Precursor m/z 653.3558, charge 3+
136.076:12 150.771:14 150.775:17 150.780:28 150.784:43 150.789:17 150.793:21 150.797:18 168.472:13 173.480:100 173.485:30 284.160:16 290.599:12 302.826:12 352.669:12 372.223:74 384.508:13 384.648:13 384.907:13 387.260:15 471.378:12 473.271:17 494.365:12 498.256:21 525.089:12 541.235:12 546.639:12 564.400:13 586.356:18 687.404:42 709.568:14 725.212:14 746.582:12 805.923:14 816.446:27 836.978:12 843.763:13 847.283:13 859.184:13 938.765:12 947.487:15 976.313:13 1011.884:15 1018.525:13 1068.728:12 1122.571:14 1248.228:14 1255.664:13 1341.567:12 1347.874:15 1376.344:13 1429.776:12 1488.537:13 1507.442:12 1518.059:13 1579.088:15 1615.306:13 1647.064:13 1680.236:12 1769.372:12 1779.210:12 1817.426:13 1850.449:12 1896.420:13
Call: LSTIVPDTLAMETLTPGAK, 90%
Modifications: none
Monoisotopic mass: 1957.0442 Da
Cleavages seen: 7 of 18
Protein: Uncharacterized protein (CHLRE_14g630847v5, A8IUU3)
Organism: Chlamydomonas reinhardtii
Neutral mass: 1957.046 Da
Order taken from the database: L1-L9, P16-K19
Ion assignments: 284.160: b(3)-H2O, 372.223: y(4), 473.271: y(5), 586.356: y(6), 687.404: y(7), 816.446: y(8), 947.487: y(9), 1018.525: y(10)

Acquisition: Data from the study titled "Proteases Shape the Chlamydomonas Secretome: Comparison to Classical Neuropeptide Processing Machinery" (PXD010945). Sample source (organism): Chlamydomonas reinhardtii. Experimental condition: material: soluble secretome of mating gametes; extract: SDS-PAGE gel slice, tryptic digest. The protease here was trypsin. Acquisition: HCD on Orbitrap Fusion.